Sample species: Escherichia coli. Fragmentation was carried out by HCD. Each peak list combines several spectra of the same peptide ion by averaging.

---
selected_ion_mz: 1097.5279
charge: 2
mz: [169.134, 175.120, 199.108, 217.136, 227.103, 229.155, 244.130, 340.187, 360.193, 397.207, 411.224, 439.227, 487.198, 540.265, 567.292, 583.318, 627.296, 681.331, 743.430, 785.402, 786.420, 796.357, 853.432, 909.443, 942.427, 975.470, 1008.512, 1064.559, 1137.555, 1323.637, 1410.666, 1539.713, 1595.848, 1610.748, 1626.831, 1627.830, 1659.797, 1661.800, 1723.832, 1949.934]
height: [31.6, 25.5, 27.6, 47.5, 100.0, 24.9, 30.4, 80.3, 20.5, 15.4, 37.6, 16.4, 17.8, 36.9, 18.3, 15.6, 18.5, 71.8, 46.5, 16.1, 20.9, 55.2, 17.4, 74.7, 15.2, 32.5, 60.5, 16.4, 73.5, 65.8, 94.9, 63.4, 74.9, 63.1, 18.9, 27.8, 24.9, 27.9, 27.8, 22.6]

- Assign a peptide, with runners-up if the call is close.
  LMPELAESWEVLDNGATYR
Reliability: high, 99%
Alternatives: n/a

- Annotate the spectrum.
  int. PE = 227.103, y(12) = 1410.666, int. PEL = 340.187, y(8) = 909.443, y(10) = 1137.555, y(6) = 681.331, y(11) = 1323.637, y(13) = 1539.713, y(14) = 1610.748, y(9) = 1008.512, y(7) = 796.357, a(2) = 217.136, int. PELA = 411.224, int. PELAE = 540.265, y(17)^2+ = 975.470, y(15) = 1723.832, int. PE-CO = 199.108, y(1) = 175.120, y(17) = 1949.934, int. PELAES = 627.296, y(5) = 567.292, y(3) = 439.227

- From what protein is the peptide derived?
  Probable ABC transporter periplasmic-binding protein SapA (sapA, Q47622), residues 79 to 97.

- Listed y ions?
  y1, y3, y5, y6, y7, y8, y9, y10, y11, y12, y13, y14, y15 and y17.